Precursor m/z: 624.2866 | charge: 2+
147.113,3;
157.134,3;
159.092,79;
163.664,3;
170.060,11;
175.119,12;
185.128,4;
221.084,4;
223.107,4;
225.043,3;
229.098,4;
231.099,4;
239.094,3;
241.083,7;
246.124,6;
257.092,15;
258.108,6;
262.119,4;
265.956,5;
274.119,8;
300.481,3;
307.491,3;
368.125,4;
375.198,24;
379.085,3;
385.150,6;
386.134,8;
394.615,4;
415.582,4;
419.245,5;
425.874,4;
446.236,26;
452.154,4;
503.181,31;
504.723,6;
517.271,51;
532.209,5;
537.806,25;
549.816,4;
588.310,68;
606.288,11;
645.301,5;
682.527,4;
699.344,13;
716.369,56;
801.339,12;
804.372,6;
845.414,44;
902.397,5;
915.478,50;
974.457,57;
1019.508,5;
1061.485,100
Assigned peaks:
159.09 imm. W
175.12 y1
246.12 a2
258.11 int(EQ)
274.12 b2
375.20 y3
385.15 b3-H2O
446.24 y4
517.27 y5
532.21 b4
588.31 y6
699.34 y7-NH3
716.37 y7
845.41 y8
974.46 y9
1061.49 y10
ID: WSEEQAAAAER (prob. 99%)
Precursor mass error: +0.7 ppm
Intensity explained: 67%
Backbone bonds with an ion: 9 of 10
Protein: tRNA N(3)-cytidine methyltransferase METTL2 (Mettl2, Q8BMK1)
Position in protein: 42-52
Protein's organism: Mus musculus
Precursor neutral mass: 1246.559 Da
Residues whose order the peaks leave open: A9-E10

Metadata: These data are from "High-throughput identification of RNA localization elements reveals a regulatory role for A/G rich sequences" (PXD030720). Taxon: Mus musculus. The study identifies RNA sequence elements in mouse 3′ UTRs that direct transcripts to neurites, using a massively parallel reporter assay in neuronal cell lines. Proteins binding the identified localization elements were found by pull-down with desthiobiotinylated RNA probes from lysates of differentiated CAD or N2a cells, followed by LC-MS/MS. Conditions of this sample: material: RNA pull-down eluate from differentiated neuronal cell lysate; extract: desthiobiotinylated RNA affinity purification. Peptides were produced with trypsin as the protease. The experiment used Q Exactive HF as its mass spectrometer. The software merged each recognised isotope cluster into one peak at charge 1.